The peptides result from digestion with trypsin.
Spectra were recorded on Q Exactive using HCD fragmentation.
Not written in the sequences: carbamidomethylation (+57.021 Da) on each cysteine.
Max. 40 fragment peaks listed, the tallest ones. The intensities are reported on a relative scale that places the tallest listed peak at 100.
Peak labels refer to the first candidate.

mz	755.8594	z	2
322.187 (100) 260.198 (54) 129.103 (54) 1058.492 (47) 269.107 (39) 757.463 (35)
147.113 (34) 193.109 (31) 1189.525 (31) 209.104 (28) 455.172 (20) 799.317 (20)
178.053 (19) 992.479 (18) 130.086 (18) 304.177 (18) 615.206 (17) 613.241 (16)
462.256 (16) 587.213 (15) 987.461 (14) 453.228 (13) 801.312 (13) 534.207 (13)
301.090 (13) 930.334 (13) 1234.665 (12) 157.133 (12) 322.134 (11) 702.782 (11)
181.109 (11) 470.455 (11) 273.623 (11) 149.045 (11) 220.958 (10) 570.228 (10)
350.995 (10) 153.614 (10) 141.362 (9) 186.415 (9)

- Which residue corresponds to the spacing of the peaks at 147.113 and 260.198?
  The distance between the peaks is 113.085, which fits the residue mass of leucine or isoleucine (L/I), 113.084.

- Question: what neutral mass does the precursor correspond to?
  1509.704 Da, where the mass equals 2 times (m/z − 1.00728).

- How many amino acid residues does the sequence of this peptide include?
  Residue count: 13.

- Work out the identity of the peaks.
  - 147.113: y1 +K
- 260.198: y2 +I
- 462.256: y4 +SD
- 987.461: y8
- 1058.492: y9 +A
- 1189.525: y10 +M
- 322.187: b3 +IAH
- 453.228: b4 +M
- 799.317: b7 +ADC
- 129.103: y1-H2O
- 130.086: y1-NH3
- 304.177: b3-H2O
- 157.133: a2
- 181.109: internal-AH-CO
- 209.104: internal-AH
- 269.107: internal-HM
- 455.172: internal-HMAD

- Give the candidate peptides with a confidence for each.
  IAHMADCHISDIK
Estimated probability: 0.99

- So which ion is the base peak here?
  Ion: b3. m/z: 322.187. Corresponds to the first 3 residues (IAH), charge 1+.